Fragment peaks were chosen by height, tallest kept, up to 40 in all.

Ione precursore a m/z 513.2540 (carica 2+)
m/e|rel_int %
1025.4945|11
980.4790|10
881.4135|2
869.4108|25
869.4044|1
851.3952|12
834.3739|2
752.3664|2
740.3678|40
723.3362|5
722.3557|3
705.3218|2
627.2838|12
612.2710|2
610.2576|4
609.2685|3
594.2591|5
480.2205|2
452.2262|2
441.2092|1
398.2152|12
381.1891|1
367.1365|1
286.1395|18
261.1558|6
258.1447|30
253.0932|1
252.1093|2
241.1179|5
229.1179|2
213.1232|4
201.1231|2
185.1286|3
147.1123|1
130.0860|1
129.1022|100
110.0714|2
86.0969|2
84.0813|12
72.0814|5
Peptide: (cam)-VELNDHNK (confidence 85%)
Molecular formula: C42H68N14O16; Theoretical neutral mass: 1024.4938 Da; Cleavages seen: 6 of 7; Protein match: Conserved repeat domain protein (Fjoh_3952, A5FCV7); Position in protein: 2975-2982; Taxon: Flavobacterium johnsoniae; Precursor neutral mass: 1024.493 Da
What each peak is: 72.0814 imm V; 84.0813 imm K-NH3; 86.0969 imm L/I; 110.0714 imm H; 129.1022 a1; 130.0860 y1-NH3; 147.1123 y1; 252.1093 HN internal; 253.0932 DH internal; 258.1447 a2; 261.1558 y2; 286.1395 b2; 367.1365 NDH internal; 381.1891 y3-NH3; 398.2152 y3; 480.2205 LNDH internal; 609.2685 y5-H2O; 610.2576 y5-NH3; 627.2838 y5; 722.3557 y6-H2O; 723.3362 y6-NH3; 740.3678 y6; 851.3952 y7-H2O; 869.4108 y7; 1025.4945 parent

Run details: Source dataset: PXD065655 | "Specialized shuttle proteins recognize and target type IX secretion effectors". Material from Flavobacterium johnsoniae was analysed. Sample conditions: strain: CJ1827 (streptomycin-resistant derivative of ATCC 17061); material: cell lysate; medium: Casitone Yeast Extract (CYE); extract: anti-GFP co-immunoprecipitation after DSSO cross-linking. The digestion used trypsin. The mass spectrometer was Q Exactive Plus. Multiply charged fragments may be listed at their singly charged m/z, since the data were charge-deconvoluted.